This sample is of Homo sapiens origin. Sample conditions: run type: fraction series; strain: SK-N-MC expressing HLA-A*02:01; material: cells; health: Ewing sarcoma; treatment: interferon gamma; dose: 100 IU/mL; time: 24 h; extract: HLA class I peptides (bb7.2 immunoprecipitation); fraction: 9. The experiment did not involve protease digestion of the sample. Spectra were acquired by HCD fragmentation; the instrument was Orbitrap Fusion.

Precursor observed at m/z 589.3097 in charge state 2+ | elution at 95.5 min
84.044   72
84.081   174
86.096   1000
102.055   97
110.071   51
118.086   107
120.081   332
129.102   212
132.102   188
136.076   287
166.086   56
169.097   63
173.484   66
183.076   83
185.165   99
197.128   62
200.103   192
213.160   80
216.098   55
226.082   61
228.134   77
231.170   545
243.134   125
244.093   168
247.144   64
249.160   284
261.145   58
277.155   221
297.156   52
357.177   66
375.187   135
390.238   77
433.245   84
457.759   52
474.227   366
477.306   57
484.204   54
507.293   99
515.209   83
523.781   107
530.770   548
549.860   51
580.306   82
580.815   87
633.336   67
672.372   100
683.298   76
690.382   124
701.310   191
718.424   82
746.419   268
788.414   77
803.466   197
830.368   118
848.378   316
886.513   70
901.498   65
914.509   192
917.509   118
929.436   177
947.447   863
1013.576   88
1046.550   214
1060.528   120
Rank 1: AQAEDSVFVIV, 99%
Calculated mass: 1176.6027 Da; Share of listed intensity explained: 46%; Bond coverage: 6 of 10; Observed mass: 1176.605 Da
Ion assignments: 84.044 is immonium E-H2O; 86.096 is immonium L/I; 102.055 is immonium E; 118.086 is y1; 120.081 is immonium F; 183.076 is b2-NH3; 200.103 is b2; 213.160 is y2-H2O; 231.170 is y2; 247.144 is int VF; 433.245 is int SVFV; 477.306 is y4; 515.209 is b5; 580.306 is parent-H2O++; 683.298 is b7-H2O; 701.310 is b7; 830.368 is b8-H2O; 848.378 is b8; 929.436 is b9-H2O; 947.447 is b9; 1060.528 is b10
Probable co-eluting peptide: YIIGGSVINEL [z=2] - 132.102 is y1; 261.145 is y2; 277.155 is b2; 375.187 is y3; 390.238 is b3; 690.382 is b7; 788.414 is y8; 803.466 is b8; 901.498 is y9; 917.509 is b9; 1046.550 is b10